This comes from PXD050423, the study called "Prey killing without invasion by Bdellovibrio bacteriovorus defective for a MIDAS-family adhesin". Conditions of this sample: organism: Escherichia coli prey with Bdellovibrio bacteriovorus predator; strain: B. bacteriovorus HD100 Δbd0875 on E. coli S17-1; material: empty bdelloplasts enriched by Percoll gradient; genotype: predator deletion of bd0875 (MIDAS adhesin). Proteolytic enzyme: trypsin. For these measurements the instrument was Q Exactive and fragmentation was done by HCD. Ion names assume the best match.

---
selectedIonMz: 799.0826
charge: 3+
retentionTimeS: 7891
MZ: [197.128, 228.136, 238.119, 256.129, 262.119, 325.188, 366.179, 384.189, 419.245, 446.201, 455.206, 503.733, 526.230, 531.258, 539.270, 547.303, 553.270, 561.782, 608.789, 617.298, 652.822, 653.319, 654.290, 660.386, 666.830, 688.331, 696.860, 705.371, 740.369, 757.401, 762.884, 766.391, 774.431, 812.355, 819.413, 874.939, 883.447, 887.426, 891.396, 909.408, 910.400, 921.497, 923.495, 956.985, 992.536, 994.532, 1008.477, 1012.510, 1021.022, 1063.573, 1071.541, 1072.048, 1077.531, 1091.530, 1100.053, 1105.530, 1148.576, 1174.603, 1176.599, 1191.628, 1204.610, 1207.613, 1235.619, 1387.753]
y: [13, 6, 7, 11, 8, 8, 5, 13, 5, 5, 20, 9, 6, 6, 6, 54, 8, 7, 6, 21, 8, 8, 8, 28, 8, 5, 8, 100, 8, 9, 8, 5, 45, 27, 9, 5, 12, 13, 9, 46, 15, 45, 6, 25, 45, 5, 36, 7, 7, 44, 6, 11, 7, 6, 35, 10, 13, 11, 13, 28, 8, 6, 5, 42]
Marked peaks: 419.25 -> y_3 +MIR | 547.30 -> y_5 +GA | 660.39 -> y_6 +I | 774.43 -> y_7 +N | 921.50 -> y_8 +F | 992.54 -> y_9 +A | 1063.57 -> y_10 +A | 1191.63 -> y_11 +Q | 1387.75 -> y_13 +PV | 762.88 -> y_14++ +D(+21.98) | 883.45 -> y_16++ +QL | 956.99 -> y_17++ +F | 1021.02 -> y_18++ +Q | 1071.54 -> y_19++ +T | 1100.05 -> y_20++ +G | 1148.58 -> y_21++ +P | 197.13 -> b_2 +VP | 1008.48 -> b_9 | 1105.53 -> b_10 +P | 757.40 -> y_7-NH3 | 1174.60 -> y_11-NH3 | 874.94 -> y_16-NH3++ | 1012.51 -> y_18-NH3++ | 740.37 -> b_7-H2O | 1077.53 -> a_10 | 228.14 -> int VQ | 238.12 -> int PGT-H2O | 256.13 -> int PGT | 262.12 -> int FN | 325.19 -> int PVQ | 384.19 -> int PGTQ | 526.23 -> int FQLD(+21.98) | 531.26 -> int PGTQF | 1072.05 -> y_19++ 13C
First choice: VPGTQFQLDPVQAAFNIGAMIR with a sodium ion in place of a proton (+21.982 Da) (unlocalised)
Reliability: fairly confident, 90%
Could also be: nothing close